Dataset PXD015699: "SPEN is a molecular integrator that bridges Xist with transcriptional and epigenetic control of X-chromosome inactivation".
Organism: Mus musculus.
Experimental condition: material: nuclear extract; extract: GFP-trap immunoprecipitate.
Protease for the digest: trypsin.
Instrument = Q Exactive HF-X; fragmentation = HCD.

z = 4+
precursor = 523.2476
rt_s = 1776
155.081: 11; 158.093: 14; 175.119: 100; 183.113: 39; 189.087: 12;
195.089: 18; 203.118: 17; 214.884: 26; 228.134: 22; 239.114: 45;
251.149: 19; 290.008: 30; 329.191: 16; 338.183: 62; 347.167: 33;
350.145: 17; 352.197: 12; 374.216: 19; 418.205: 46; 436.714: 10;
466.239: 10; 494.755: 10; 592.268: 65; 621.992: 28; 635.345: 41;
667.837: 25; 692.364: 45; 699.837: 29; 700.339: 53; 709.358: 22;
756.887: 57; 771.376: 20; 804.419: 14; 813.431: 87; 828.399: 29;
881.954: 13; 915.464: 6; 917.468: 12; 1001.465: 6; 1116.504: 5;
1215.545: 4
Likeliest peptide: QVDESSTKVDEYGAKDYR [90%]
Molecular formula: C88H136N24O35 | Monoisotopic mass: 2088.9600 Da | Error: +0.6 ppm | Backbone bonds with an ion: 8 of 17 | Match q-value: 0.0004 | Measured neutral mass: 2088.961 Da | Residues whose order the peaks leave open: Q1-V2, D3-K8, G13-D16
Peak assignments:
- 158.09: y1-NH3
- 175.12: y1
- 228.13: b2
- 338.18: y2
- 436.71: y7(2+)
- 709.36: y6
- 1001.47: y8
- 1116.50: y9
- 1215.55: y10